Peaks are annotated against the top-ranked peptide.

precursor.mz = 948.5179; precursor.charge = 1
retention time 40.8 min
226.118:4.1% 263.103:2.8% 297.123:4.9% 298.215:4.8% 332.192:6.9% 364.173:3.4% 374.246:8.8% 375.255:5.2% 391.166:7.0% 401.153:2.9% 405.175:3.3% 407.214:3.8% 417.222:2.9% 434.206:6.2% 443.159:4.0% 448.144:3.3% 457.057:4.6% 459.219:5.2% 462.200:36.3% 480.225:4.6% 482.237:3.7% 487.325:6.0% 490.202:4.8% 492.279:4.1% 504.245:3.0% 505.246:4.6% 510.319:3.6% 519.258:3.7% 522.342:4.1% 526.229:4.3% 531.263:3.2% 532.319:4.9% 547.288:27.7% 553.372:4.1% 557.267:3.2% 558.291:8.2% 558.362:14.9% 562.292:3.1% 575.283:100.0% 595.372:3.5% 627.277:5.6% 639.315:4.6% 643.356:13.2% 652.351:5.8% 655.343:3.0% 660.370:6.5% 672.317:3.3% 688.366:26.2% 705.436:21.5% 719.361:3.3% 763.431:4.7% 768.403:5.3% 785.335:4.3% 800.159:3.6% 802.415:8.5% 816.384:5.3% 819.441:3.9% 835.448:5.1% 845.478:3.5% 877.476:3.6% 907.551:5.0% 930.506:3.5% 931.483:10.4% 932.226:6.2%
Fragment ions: 374.246 is y3 +INK | 487.325 is y4 +L | 558.362 is y5 +A | 705.436 is y6 +F | 877.476 is y8 +GD | 391.166 is b4 | 462.200 is b5 +A | 575.283 is b6 +L | 688.366 is b7 +I | 802.415 is b8 +N | 557.267 is b6-H2O | 434.206 is a5 | 547.288 is a6 | 660.370 is a7 | 930.506 is parent-H2O | 931.483 is parent-NH3 | 263.103 is internal DF | 298.215 is internal ALI | 332.192 is internal FAL
Candidates, best first: {"AGDFALINK": "99%"}
Mods: none
Chemical formula: C43H69N11O13
Monoisotopic mass: 947.5076 Da
Mass error: +3.2 ppm
Matched intensity: 60%
Bonds covered: 7 of 8
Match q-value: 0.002
Species: Homo sapiens
Measured neutral mass: 947.511 Da
Order not shown by the fragments: G2-D3

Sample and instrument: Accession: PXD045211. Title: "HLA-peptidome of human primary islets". Species sampled: Homo sapiens. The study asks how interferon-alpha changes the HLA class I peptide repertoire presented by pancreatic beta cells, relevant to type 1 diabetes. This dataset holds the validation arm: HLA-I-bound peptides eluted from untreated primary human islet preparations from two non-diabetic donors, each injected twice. Sample conditions: material: pancreatic islets; clinical group: non-diabetic donor; treatment: none (untreated); extract: HLA class I-bound peptides (W6/32 immunoprecipitation). Peptides analyzed as is, no protease digest. What were the spectra measured on? timsTOF SCP.